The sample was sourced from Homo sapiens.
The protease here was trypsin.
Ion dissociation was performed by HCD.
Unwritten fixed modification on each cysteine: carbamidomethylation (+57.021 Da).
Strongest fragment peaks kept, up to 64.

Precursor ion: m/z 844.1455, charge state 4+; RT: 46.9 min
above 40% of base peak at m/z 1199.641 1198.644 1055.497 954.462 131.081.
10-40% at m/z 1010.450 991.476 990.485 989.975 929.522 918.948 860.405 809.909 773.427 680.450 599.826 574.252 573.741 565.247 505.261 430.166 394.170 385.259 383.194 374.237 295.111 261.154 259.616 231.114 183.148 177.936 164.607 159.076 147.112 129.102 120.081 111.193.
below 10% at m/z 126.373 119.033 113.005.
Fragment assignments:
147.112 y1 +K
261.154 y2 +N
131.081 y2(2+)
374.237 y3 +I
860.405 y7
1198.644 y10 +PLK
599.826 y10(2+)
809.909 y14(2+)
918.948 y16(2+) +SM
954.462 y17(2+) +A
989.975 y18(2+) +A
1055.497 y19(2+) +M
159.076 b2 +SA
129.102 y1-H2O
574.252 b12-NH3(2+)
231.114 int. VM
120.081 Imm-F
990.485 y18(2+) M+1
1199.641 y10 M+1
Interpretation: SASDSSGKQSTQVMAASMSAFDPLKNQDEINK isolated at M+1
Est. probability: 0.90
Mods: none
Theoretical neutral mass: 3371.5609 Da
Matched intensity: 66%
Protein match: Protein TFG (TFG, Q92734)
Protein's organism: Homo sapiens